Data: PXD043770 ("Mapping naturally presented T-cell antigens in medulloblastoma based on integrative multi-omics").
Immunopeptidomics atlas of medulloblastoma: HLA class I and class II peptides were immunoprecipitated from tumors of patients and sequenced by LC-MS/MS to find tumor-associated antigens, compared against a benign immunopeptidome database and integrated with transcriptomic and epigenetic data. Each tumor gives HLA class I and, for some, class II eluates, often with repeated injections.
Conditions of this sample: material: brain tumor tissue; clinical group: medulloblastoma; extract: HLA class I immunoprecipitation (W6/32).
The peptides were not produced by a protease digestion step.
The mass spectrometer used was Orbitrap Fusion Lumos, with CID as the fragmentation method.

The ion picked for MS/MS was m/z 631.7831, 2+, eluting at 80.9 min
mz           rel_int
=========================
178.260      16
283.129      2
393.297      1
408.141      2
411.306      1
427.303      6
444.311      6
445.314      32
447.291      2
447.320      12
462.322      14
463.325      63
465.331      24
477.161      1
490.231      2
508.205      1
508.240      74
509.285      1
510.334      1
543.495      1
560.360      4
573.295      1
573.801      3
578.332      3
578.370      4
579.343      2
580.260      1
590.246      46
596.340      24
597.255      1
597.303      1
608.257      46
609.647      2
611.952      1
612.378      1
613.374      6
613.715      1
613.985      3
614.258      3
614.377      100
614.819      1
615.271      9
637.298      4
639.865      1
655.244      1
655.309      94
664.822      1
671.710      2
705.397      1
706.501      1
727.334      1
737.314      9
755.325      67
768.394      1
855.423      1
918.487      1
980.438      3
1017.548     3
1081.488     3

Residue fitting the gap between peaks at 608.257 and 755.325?
Here the gap is 147.068, a match for phenylalanine (F) with its residue mass of 147.068.

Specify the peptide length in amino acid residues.
Its length is 10 residues.

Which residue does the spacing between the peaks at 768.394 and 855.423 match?
Taking the difference yields 87.029, in agreement with serine (S), residue mass 87.032.

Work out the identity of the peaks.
{"y2 +TY": 283.13, "y4 +PQ": 508.24, "y5 +F": 655.31, "y6 +I": 768.39, "y7 +S": 855.42, "b3 +DEY": 408.14, "b5 +SI": 608.26, "b6 +F": 755.33, "b8 +PQ": 980.44, "b9 +T": 1081.49, "y4-H2O": 490.23, "y5-H2O": 637.30, "b4-H2O": 477.16, "b5-H2O": 590.25, "b6-H2O": 737.31, "a5": 580.26, "a6": 727.33}

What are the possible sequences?
DEYSIFPQTY
ID confidence: 0.99